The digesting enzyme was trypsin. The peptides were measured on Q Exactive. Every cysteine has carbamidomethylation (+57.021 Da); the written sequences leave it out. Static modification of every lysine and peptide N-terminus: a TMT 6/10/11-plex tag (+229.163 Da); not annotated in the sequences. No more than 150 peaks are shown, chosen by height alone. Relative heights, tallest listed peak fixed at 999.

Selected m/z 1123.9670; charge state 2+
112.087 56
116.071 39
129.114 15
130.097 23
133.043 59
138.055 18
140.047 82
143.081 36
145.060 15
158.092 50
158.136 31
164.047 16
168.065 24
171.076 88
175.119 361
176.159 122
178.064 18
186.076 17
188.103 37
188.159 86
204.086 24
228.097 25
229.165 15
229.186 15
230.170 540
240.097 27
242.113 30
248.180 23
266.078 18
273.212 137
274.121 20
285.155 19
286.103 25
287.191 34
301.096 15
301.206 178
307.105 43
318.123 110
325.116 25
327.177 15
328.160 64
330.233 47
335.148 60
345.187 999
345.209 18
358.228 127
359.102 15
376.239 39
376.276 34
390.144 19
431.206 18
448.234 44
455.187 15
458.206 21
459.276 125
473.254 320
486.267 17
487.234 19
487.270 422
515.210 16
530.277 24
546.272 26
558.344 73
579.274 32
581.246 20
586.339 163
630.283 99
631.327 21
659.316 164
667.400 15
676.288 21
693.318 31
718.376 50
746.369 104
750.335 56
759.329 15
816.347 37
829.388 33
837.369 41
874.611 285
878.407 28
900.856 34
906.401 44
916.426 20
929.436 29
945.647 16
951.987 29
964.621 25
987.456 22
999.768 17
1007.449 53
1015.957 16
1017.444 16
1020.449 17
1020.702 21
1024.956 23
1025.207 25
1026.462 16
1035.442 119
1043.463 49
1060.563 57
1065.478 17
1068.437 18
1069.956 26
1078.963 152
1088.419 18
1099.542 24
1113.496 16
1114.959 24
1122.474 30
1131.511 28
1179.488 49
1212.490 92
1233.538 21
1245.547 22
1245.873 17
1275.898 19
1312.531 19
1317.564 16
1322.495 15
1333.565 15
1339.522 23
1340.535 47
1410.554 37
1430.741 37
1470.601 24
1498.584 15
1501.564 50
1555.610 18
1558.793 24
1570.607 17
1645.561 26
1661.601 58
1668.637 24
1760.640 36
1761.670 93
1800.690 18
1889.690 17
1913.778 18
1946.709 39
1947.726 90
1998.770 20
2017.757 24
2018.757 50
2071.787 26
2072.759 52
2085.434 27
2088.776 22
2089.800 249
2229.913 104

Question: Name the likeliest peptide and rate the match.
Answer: AGEVCCESGCASGNMICR
Reliability: high, 99%

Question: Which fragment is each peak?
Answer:
ion	m/z
Imm-R-NH3	112.087
Imm-R	129.114
Imm-C(cam)	133.043
y1-NH3	158.092
y1	175.119
tag ion	230.170
a1	273.212
b1	301.206
y2-NH3	318.123
a2	330.233
y2	335.148
b2	358.228
int. SGNM	390.144
y3-NH3	431.206
y3	448.234
a3	459.276
b3	487.270
a4	558.344
y4	579.274
b4	586.339
y5-NH3	676.288
y5	693.318
a5	718.376
b5	746.369
y6	750.335
y7	837.369
a6	878.407
b6	906.401
a7	1007.449
b7-H2O	1017.444
b7	1035.442
y9	1068.437
precursor-H2O++	1114.959
b9	1179.488
y11	1212.490
b10	1339.522
b11	1410.554
y13	1501.564
y14	1661.601
b14	1668.637
y15	1760.640
y16	1889.690
y17	1946.709

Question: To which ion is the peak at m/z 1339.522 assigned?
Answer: At m/z 1339.522: b10, corresponding to the first 10 residues (AGEVCCESGC), charge 1+.